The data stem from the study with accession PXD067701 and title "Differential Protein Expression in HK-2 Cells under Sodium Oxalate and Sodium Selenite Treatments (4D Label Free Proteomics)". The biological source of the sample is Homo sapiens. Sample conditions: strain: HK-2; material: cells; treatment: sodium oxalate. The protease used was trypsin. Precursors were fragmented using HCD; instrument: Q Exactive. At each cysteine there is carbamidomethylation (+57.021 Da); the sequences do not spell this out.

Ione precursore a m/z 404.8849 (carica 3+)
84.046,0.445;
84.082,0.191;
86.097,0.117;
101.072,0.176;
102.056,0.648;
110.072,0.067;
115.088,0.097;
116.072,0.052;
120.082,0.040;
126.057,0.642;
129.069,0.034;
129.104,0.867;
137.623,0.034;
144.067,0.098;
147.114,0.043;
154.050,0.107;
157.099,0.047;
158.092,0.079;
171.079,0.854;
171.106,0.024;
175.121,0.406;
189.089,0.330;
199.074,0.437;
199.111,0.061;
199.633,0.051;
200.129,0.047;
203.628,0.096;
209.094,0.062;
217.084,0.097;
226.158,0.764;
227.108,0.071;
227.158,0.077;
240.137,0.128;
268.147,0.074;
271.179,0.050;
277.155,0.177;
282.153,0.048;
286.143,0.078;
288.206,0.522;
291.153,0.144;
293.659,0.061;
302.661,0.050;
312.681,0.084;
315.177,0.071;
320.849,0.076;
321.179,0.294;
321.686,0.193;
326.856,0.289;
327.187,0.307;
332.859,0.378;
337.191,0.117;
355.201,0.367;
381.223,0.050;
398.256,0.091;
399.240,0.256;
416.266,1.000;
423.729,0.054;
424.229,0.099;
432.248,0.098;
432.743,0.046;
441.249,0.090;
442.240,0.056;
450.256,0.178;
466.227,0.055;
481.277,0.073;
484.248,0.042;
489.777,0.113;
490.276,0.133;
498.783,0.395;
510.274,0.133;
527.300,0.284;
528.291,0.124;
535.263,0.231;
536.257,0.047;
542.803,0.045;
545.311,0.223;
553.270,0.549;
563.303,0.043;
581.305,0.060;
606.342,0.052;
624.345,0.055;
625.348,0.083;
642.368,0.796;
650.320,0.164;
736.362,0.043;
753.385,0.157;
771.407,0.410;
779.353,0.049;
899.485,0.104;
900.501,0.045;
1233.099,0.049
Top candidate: ESPKEPEQLR
Confidence: 99%
Modified residues: none
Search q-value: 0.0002
Peak assignments:
  175.121 y1 +R
  288.206 y2 +L
  416.266 y3 +Q
  545.311 y4 +E
  642.368 y5 +P
  321.686 y5 2+
  771.407 y6 +E
  450.256 y7 2+ +K
  498.783 y8 2+ +P
  332.859 y8 3+
  217.084 b2 +ES
  286.143 b5 2+ +PKE
  158.092 y1-NH3
  271.179 y2-NH3
  398.256 y3-H2O
  399.240 y3-NH3
  527.300 y4-H2O
  312.681 y5-H2O 2+
  441.249 y7-H2O 2+
  489.777 y8-H2O 2+
  199.074 b2-H2O
  553.270 b5-H2O
  650.320 b6-H2O
  102.056 a1
  189.089 a2
  226.158 internal PK
  337.191 internal PKE-H2O
  355.201 internal PKE
  484.248 internal KEPE
  84.046 immonium E-H2O
  84.082 immonium K-NH3
  86.097 immonium L/I
  101.072 immonium Q
  490.276 y8-H2O 2+ isotope